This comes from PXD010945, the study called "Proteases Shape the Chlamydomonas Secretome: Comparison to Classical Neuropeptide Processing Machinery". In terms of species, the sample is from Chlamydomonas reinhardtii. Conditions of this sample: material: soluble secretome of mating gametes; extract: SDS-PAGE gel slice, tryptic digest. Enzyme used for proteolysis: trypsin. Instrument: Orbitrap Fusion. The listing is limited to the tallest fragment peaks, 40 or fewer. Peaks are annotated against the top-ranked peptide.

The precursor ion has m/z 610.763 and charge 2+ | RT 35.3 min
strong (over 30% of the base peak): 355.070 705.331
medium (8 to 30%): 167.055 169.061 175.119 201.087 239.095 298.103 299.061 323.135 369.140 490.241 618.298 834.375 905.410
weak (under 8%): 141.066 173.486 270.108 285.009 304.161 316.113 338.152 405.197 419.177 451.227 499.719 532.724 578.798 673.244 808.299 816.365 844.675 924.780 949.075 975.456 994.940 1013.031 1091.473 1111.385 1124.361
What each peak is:
y1 175.119
y2 304.161
y3 490.241
y4 618.298
y5 705.331
y6 834.375
y7 905.410
y9 1091.473
b3 316.113
y6-18 816.365
b2-18 169.061
b3-18 298.103
b4-18 369.140
internal EA 201.087
Sequences that fit:
1) EGEAESQWER (prob. 99%)
Modified residues: none
Calculated monoisotopic mass: 1219.5105 Da
Cleavages seen: 8 of 9
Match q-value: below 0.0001
Protein: Uncharacterized protein (CHLRE_12g537550v5, A0A2K3D588)